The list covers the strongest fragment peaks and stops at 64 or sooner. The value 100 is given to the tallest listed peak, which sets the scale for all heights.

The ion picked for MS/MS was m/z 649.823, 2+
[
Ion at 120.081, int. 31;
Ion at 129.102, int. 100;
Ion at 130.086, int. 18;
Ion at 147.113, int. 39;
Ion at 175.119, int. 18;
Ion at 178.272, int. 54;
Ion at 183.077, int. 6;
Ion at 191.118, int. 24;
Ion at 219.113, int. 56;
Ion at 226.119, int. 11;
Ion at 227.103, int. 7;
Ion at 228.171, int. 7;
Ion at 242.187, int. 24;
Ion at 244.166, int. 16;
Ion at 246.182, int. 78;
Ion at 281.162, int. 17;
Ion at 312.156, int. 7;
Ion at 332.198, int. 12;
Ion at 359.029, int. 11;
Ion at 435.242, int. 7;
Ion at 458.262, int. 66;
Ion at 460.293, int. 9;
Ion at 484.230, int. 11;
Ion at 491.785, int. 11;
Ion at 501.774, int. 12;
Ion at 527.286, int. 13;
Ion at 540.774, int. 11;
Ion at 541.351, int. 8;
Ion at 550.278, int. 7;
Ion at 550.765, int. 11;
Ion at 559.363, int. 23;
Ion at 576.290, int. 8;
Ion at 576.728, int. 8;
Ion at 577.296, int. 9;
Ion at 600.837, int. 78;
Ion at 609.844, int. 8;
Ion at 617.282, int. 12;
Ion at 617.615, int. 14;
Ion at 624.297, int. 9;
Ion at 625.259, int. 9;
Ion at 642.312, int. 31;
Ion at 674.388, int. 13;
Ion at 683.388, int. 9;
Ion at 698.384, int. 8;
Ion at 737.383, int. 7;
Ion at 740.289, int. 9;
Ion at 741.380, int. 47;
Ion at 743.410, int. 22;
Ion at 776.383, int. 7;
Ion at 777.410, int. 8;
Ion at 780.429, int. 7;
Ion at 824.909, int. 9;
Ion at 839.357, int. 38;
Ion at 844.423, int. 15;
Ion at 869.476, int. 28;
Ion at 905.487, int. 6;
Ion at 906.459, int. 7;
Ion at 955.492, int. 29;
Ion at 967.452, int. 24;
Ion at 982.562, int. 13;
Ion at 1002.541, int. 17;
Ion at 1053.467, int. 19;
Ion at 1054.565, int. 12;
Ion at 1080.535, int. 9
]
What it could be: {"FALKVDS[Phospho]PDVK": "99%"}
Modified residues: phosphorylation on S7; Share of listed intensity explained: 74%; Bonds covered: 9 of 10; Measured neutral mass: 1297.631 Da
Interpreted peaks:
imm. F	120.081
y(1)-18	129.102
y(1)-17	130.086
y(1)	147.113
a(2)	191.118
b(2)	219.113
y(2)-18	228.171
internal-LK	242.187
y(2)	246.182
internal-PDV	312.156
b(3)	332.198
y(8)-98(2+)	435.242
y(4)	458.262
b(4)	460.293
y(8)(2+)	484.230
y(9)-98(2+)	491.785
y(5)-98	527.286
y(9)(2+)	540.774
b(5)-18	541.351
b(5)	559.363
y(10)(2+)	576.290
precursor-98(2+)	600.837
y(5)	625.259
y(6)-98	642.312
b(6)	674.388
y(6)	740.289
y(7)-98	741.380
b(7)-98	743.410
y(7)	839.357
y(8)-98	869.476
b(9)-98	955.492
y(8)	967.452
y(9)-98	982.562
b(9)	1053.467
b(10)-98	1054.565
y(9)	1080.535

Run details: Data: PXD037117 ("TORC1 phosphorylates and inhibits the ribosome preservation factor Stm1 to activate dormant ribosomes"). The study covers Saccharomyces cerevisiae and Homo sapiens. The sample: extract: phosphopeptides (Fe(III)-IMAC enrichment). Data acquired on Orbitrap Fusion Lumos.